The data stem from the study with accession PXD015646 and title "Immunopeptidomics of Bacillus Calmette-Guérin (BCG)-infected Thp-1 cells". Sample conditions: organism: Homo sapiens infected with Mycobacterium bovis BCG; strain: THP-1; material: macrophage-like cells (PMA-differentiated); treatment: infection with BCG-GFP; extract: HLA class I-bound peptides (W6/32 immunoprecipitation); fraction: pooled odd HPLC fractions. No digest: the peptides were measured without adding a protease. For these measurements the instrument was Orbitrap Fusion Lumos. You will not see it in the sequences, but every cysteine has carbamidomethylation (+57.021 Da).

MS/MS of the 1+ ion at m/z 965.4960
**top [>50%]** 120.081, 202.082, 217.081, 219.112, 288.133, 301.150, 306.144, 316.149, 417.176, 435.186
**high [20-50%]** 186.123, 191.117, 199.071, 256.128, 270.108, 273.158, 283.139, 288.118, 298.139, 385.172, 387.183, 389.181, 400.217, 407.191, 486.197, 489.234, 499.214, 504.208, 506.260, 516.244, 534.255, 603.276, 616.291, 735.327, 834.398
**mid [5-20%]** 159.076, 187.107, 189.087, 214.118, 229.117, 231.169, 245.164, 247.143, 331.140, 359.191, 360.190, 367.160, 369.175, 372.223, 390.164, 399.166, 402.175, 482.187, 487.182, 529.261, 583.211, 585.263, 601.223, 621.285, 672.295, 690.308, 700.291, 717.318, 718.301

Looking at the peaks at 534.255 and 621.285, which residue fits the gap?
Subtraction gives 87.030, which matches the residue mass of serine (S) (87.032).

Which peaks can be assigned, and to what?
231.169,y2 +VL
219.112,b2 +FA
306.144,b3 +S
435.186,b4 +E
534.255,b5 +V
621.285,b6 +S
735.327,b7 +N
834.398,b8 +V
417.176,b4-H2O
516.244,b5-H2O
603.276,b6-H2O
717.318,b7-H2O
718.301,b7-NH3
191.117,a2
407.191,a4
506.260,a5
270.108,internal-ASE-H2O
283.139,internal-VSN-H2O
288.118,internal-ASE
298.139,internal-SEV-H2O
301.150,internal-VSN
316.149,internal-SEV
387.183,internal-ASEV
400.217,internal-VSNV
120.081,Imm-F

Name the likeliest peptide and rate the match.
  FASEVSNVL | very high

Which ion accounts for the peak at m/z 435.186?
m/z 435.186 = b4; the first 4 residues (FASE), charge 1+.

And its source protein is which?
Signal transducing adapter molecule 1 (STAM, Q92783, Homo sapiens), residues 89 to 97.